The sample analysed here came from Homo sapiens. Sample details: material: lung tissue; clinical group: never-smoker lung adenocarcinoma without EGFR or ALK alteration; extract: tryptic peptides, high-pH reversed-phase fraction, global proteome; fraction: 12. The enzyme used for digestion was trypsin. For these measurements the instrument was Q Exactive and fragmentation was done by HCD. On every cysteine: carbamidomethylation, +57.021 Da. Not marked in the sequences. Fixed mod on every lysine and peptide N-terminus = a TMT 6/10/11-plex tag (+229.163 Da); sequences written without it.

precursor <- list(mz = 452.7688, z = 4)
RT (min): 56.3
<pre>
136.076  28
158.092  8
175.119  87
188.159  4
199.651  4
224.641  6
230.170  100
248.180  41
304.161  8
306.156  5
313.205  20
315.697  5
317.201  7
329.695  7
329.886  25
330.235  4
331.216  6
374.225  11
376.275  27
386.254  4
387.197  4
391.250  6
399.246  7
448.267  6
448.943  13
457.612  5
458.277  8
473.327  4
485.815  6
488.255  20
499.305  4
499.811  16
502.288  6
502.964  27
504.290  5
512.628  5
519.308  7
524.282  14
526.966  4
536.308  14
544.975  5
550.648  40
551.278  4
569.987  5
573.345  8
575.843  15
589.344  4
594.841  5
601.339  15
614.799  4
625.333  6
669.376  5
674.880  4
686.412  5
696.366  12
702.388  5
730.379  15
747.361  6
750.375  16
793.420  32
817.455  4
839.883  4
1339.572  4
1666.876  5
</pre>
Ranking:
- SGQRKPATSYVR, probability 99%
Modifications: only the fixed ones | Precursor error: -0.5 ppm | Explained intensity: 45% | Bonds covered: 10 of 11 | Organism: Homo sapiens | Residues whose order the peaks leave open: Y10-V11
Annotation:
<pre>
136.076  28 "immonium Y"
158.092  8 "y1-NH3"
175.119  87 "y1"
188.159  4 "unassigned"
199.651  4 "unassigned"
224.641  6 "unassigned"
230.170  100 "intact tag"
248.180  41 "unassigned"
304.161  8 "y5-H2O²⁺"
306.156  5 "unassigned"
313.205  20 "unassigned"
315.697  5 "unassigned"
317.201  7 "b1"
329.695  7 "b4²⁺"
329.886  25 "unassigned"
330.235  4 "unassigned"
331.216  6 "unassigned"
374.225  11 "b2"
376.275  27 "unassigned"
386.254  4 "unassigned"
387.197  4 "unassigned"
391.250  6 "unassigned"
399.246  7 "unassigned"
448.267  6 "precursor-H2O⁴⁺"
448.943  13 "unassigned"
457.612  5 "unassigned"
458.277  8 "unassigned"
473.327  4 "unassigned"
485.815  6 "unassigned"
488.255  20 "unassigned"
499.305  4 "unassigned"
499.811  16 "b5-NH3²⁺"
502.288  6 "b3"
502.964  27 "unassigned"
504.290  5 "unassigned"
512.628  5 "unassigned"
519.308  7 "unassigned"
524.282  14 "y4"
526.966  4 "unassigned"
536.308  14 "unassigned"
544.975  5 "unassigned"
550.648  40 "unassigned"
551.278  4 "unassigned"
569.987  5 "unassigned"
573.345  8 "unassigned"
575.843  15 "y8²⁺"
589.344  4 "unassigned"
594.841  5 "unassigned"
601.339  15 "unassigned"
614.799  4 "unassigned"
625.333  6 "y5"
669.376  5 "unassigned"
674.880  4 "unassigned"
686.412  5 "b9²⁺"
696.366  12 "y6"
702.388  5 "unassigned"
730.379  15 "unassigned"
747.361  6 "unassigned"
750.375  16 "unassigned"
793.420  32 "y7"
817.455  4 "unassigned"
839.883  4 "unassigned"
1339.572  4 "unassigned"
1666.876  5 "unassigned"
</pre>